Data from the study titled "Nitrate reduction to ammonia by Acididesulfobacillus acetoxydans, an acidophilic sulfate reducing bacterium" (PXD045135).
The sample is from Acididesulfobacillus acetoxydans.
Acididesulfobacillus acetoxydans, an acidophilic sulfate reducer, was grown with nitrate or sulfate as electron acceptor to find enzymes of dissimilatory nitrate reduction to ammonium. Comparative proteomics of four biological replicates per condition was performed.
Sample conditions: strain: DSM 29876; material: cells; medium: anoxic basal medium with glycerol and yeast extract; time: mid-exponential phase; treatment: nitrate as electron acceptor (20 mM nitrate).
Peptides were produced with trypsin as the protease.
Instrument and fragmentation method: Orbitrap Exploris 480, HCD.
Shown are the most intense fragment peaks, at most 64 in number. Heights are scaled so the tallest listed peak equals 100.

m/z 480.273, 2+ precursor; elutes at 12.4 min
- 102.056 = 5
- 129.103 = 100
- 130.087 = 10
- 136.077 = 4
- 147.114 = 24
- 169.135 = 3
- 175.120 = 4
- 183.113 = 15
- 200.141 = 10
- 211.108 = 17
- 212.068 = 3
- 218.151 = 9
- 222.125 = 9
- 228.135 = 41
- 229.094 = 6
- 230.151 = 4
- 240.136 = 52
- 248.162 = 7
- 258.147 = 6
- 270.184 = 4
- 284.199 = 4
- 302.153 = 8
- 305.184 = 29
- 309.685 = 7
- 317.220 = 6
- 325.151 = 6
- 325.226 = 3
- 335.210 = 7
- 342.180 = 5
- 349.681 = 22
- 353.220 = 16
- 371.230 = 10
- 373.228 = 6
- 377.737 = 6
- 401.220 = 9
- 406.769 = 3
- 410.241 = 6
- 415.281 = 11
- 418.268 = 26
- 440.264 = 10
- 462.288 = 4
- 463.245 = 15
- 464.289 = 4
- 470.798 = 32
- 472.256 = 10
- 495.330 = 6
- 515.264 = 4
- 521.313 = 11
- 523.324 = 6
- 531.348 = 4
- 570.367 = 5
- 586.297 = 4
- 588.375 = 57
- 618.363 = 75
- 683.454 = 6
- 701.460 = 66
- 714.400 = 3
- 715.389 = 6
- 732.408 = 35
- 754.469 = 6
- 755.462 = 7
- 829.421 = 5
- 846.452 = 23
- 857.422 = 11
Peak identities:
147.114 → y1
218.151 → y2
317.220 → y3
464.289 → y4
521.313 → y5
618.363 → y6
309.685 → y6 2+
732.408 → y7
846.452 → y8
228.135 → b2
342.180 → b3
129.103 → y1-H2O
130.087 → y1-NH3
829.421 → y8-NH3
211.108 → b2-NH3
325.151 → b3-NH3
200.141 → a2
302.153 → int(PGF)
401.220 → int(PGFV)
472.256 → int(PGFVA)
Peptide: LNNPGFVAK
Probability correct: 99%
Close rivals: none close
Modifications: none | Molecular formula: C44H70N12O12 | Cleavages seen: 8 of 8 | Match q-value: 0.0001 | Measured neutral mass: 958.531 Da | Residues the ladder does not order: none